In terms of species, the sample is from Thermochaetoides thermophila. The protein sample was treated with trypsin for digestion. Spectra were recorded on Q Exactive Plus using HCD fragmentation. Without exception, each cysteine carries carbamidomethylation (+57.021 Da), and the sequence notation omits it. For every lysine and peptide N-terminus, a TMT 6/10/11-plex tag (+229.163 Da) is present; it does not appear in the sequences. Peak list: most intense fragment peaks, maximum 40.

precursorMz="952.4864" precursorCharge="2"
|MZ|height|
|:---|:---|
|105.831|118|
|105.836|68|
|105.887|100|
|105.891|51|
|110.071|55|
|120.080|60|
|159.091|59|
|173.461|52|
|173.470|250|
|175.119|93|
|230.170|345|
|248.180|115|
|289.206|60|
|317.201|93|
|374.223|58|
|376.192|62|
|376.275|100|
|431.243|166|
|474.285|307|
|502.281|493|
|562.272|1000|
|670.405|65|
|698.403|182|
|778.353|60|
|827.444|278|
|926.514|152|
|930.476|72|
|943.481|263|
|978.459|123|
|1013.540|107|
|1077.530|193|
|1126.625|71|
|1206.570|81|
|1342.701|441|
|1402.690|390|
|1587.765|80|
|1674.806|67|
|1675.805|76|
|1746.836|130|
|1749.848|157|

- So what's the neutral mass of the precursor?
  Neutral mass = 2 × (m/z − 1.00728) = 1902.958 Da.

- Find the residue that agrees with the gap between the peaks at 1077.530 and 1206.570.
  A residue mass of 129.043, that of glutamate (E), matches the observed gap of 129.040.

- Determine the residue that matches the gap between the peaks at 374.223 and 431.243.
  They sit 57.020 apart, and that matches glycine (G) (residue mass 57.021).

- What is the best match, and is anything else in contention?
  1. SGGAPVEVSLTDWGGSR, 0.99

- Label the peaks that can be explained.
  imm(W): 159.091
y1+: 175.119
whole tag: 230.170
a1+: 289.206
b1+: 317.201
b2+: 374.223
y4+: 376.192
b3+: 431.243
a4+: 474.285
b4+: 502.281
y5+: 562.272
a6+: 670.405
b6+: 698.403
y7+: 778.353
b7+: 827.444
b8+: 926.514
p-H2O++: 943.481
y9+: 978.459
b9+: 1013.540
y10+: 1077.530
b10+: 1126.625
y11+: 1206.570
b12+: 1342.701
y13+: 1402.690
y16+: 1587.765

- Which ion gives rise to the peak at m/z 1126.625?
  The m/z 1126.625 peak is b10+, meaning the first 10 residues (SGGAPVEVSL), charge 1+.

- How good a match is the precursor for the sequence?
  The computed m/z is 952.4892; the error is therefore -2.9 ppm.

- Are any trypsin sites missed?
  No site was missed.